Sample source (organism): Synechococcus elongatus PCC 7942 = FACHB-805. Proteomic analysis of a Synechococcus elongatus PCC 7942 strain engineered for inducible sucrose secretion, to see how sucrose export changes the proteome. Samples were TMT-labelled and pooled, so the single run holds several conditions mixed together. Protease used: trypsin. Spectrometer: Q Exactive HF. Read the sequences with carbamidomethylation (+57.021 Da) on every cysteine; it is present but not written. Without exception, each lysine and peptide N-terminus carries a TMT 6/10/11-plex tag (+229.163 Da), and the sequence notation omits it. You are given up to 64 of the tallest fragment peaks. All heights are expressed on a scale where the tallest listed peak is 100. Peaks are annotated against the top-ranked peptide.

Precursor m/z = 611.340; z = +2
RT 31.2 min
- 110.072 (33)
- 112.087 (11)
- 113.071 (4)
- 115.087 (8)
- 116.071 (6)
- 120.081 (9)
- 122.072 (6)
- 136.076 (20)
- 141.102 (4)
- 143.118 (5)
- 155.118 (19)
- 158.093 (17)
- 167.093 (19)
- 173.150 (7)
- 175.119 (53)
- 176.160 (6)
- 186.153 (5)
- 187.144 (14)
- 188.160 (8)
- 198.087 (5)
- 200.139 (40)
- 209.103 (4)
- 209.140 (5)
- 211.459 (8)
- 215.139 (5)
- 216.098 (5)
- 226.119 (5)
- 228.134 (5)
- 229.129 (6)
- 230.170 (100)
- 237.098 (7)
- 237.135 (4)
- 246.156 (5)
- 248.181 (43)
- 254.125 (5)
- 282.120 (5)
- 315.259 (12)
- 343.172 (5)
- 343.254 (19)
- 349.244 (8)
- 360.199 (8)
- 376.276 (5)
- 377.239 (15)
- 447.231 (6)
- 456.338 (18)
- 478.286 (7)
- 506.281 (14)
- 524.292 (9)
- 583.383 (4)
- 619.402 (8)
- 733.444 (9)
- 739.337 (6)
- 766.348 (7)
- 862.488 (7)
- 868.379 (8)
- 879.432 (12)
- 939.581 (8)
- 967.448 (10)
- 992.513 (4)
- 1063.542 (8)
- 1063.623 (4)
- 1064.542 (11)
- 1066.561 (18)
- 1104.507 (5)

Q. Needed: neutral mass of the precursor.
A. Neutral mass = 2 × (m/z − 1.00728) = 1220.665 Da.

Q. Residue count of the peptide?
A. The peptide has 8 residues.

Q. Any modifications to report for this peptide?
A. The answer is no.

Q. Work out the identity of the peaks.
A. 112.087 (Imm-R-NH3) | 136.076 (Imm-Y) | 158.093 (y1-NH3) | 175.119 (y1) | 229.129 (y2-NH3) | 230.170 (cleaved tag) | 246.156 (y2) | 315.259 (a1) | 343.172 (y3-NH3) | 343.254 (b1) | 360.199 (y3) | 456.338 (b2) | 619.402 (b3) | 733.444 (b4) | 766.348 (y6) | 862.488 (b5) | 879.432 (y7)

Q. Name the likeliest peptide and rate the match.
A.
1. IIYNENAR - 0.99

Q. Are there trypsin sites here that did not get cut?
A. No.

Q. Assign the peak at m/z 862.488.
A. The peak at m/z 862.488 is assigned to b5, which represents the first 5 residues (IIYNE), charge 1+.

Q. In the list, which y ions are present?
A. y1, y2, y3, y6 and y7.

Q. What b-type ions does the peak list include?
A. b1, b2, b3, b4 and b5.